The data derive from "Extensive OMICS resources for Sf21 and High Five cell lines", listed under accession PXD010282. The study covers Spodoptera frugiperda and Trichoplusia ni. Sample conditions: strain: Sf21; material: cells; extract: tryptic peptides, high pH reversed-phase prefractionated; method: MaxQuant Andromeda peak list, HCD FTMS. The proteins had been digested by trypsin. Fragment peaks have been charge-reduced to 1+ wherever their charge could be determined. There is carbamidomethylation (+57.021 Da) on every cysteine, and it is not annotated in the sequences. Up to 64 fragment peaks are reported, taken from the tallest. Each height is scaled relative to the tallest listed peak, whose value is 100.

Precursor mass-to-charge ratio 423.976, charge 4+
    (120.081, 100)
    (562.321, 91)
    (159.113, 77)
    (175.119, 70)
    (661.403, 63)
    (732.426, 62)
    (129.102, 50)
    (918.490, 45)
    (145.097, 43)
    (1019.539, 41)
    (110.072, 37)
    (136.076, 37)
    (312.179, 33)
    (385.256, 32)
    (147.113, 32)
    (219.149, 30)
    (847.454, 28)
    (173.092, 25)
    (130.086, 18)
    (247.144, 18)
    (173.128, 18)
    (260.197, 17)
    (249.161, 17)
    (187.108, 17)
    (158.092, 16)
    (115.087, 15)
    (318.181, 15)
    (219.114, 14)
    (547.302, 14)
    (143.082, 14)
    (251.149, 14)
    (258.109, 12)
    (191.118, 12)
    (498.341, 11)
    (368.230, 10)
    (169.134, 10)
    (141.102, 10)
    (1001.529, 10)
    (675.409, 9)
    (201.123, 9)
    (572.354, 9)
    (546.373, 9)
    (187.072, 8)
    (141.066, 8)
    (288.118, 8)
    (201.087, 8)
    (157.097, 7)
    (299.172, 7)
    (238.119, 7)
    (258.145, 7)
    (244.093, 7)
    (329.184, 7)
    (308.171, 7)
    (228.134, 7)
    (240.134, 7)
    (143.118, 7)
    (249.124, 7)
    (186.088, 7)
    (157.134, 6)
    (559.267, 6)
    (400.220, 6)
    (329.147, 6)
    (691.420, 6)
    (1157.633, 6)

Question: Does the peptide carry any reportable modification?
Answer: No, none.

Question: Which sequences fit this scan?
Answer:
1) VFAAEGVTADGLHLHR - firm

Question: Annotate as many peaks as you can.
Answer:
175.119 → y1
312.179 → y2
562.321 → y4
675.409 → y5
732.426 → y6
847.454 → y7
918.490 → y8
1019.539 → y9
247.144 → b2
318.181 → b3
158.092 → y1-NH3
1001.529 → y9-H2O
219.149 → a2
115.087 → int(AA-CO)
129.102 → int(GV-CO)
143.082 → int(AA)
145.097 → int(TA-CO)
157.097 → int(GV)
173.092 → int(TA)
173.128 → int(VT-CO)
187.072 → int(EG)
191.118 → int(FA-CO)
201.087 → int(AE)
201.123 → int(VT)
219.114 → int(FA)
240.134 → int(GVT-H2O)
244.093 → int(ADG)
251.149 → int(LH)
258.109 → int(AEG)
258.145 → int(GVT)
288.118 → int(TAD)
308.171 → int(GLH)
329.147 → int(AAEG)
329.184 → int(GVTA)
110.072 → immonium H
120.081 → immonium F

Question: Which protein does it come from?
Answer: F-actin monooxygenase (LOC118265761, A0A9R0CZD5, Spodoptera frugiperda), residues 1258 to 1273; number of other genes with the same peptide: 2.

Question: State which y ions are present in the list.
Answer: y1, y2, y4, y5, y6, y7, y8 and y9.